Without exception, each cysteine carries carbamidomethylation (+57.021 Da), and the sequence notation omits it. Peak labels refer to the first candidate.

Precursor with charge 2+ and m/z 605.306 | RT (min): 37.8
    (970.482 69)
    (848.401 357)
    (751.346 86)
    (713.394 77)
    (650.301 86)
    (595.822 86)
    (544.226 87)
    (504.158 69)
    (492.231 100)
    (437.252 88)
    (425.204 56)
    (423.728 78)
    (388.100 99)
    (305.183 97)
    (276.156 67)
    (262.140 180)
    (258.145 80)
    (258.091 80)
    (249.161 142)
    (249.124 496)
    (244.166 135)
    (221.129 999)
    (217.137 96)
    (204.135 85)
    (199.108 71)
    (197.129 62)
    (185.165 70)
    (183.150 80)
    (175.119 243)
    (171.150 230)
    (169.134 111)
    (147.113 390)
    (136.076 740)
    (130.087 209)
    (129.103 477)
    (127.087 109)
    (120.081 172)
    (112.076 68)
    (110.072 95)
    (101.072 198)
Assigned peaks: 221.129 -> a2 | 249.124 -> b2 | 129.103 -> y1-H2O | 147.113 -> y1 | 848.401 -> y8 | 130.087 -> y1-NH3 | 120.081 -> imm(F) | 305.183 -> y3 | 544.226 -> int. PTTED | 751.346 -> y7 | 650.301 -> y6 | 204.135 -> y2 | 199.108 -> int. PT
Possible peptides:
  TFIPTTEDTGK, confident, 99%
PTMs: none; Molecular formula: C53H84N12O20; Backbone bonds with an ion: 7 of 10; Specificity: one end was not made by the enzyme; Order taken from the database: T1-F2, T6-D8

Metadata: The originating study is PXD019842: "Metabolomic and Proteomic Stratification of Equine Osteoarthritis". The specimen is from Equus caballus. Sample details: material: synovial fluid; extract: ProteoMiner depleted. The protein sample was treated with trypsin for digestion. The instrument was Q Exactive.